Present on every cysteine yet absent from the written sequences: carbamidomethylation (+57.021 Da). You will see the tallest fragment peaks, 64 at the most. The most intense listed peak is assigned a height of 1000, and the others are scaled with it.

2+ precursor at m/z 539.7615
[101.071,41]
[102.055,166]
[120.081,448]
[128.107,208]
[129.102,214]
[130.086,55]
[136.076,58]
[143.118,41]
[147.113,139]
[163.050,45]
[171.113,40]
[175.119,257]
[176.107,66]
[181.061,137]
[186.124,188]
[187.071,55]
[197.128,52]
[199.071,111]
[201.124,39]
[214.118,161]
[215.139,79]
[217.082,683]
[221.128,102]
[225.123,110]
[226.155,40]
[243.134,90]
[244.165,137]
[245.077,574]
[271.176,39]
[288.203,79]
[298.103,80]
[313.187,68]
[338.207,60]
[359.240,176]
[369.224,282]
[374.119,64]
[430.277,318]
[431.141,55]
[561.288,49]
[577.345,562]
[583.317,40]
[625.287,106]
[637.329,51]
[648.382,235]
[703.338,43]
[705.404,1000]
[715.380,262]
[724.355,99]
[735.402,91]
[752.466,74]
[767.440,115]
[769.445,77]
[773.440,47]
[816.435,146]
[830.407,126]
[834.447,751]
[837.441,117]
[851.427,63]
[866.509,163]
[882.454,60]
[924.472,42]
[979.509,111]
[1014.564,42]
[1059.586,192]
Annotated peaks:
y1 +R: 175.119
y2 +I: 288.203
y3 +A: 359.240
y4 +A: 430.277
y5 +F: 577.345
y6 +A: 648.382
y7 +G: 705.404
y8 +E: 834.447
b2 +DE: 245.077
b3 +E: 374.119
b4 +G: 431.141
y2-17: 271.176
y8-18: 816.435
a2: 217.082
int. EG: 187.071
immonium E: 102.055
immonium F: 120.081
Best hit: DEEGAFAAIR
Est. probability: 99%
Modifications: none
Monoisotopic mass: 1077.5091 Da
Share of listed intensity explained: 55%
Cleavages seen: 8 of 9
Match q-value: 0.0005
Precursor neutral mass: 1077.508 Da
Order taken from the database: D1-E2

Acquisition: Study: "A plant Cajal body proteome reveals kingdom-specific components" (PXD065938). Derived from Nicotiana benthamiana. Proteins were digested with trypsin. Fragment m/z values are singly charged equivalents where a charge could be assigned, and as recorded otherwise.